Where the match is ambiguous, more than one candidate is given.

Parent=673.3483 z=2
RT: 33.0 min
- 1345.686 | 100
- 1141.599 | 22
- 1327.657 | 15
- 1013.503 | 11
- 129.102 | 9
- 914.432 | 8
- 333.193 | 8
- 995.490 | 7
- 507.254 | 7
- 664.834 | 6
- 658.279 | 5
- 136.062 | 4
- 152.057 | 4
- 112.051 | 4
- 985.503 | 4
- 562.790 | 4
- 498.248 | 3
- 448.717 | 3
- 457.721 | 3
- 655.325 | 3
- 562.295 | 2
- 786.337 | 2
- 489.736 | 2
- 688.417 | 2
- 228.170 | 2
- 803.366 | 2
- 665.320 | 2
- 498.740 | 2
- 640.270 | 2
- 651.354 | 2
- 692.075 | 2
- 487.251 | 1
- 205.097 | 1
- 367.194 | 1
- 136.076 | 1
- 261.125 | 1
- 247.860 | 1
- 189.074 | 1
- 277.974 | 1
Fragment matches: y1+ +W 205.097 | y2+ +K 333.193 | y5+ +QKV 688.417 | b5+ 658.279 | b6+ +Q 786.337 | b7+ +K 914.432 | b7++ 457.721 | b8+ +V 1013.503 | b8++ 507.254 | b9+ +K 1141.599 | b5-H2O+ 640.270 | b7-H2O++ 448.717 | b8-H2O+ 995.490 | b8-H2O++ 498.248 | b8-NH3++ 498.740 | b9-H2O++ 562.295 | b9-NH3++ 562.790 | a8+ 985.503 | p-NH3++ 664.834 | p+ 1345.686
Top hit: QEREDQKVKW, high, 99%
Modifications: none | Formula: C58H92N18O19 | Cleavages seen: 5 of 9 | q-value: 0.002 | Taxon: Homo sapiens | Measured neutral mass: 1344.682 Da | Order taken from the database: Q1-D5

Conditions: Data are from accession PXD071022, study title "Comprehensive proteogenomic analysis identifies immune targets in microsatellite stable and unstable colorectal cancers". The sample analysed here came from Homo sapiens. Proteolytic digestion was not part of the sample preparation. Spectra were acquired on Orbitrap Ascend.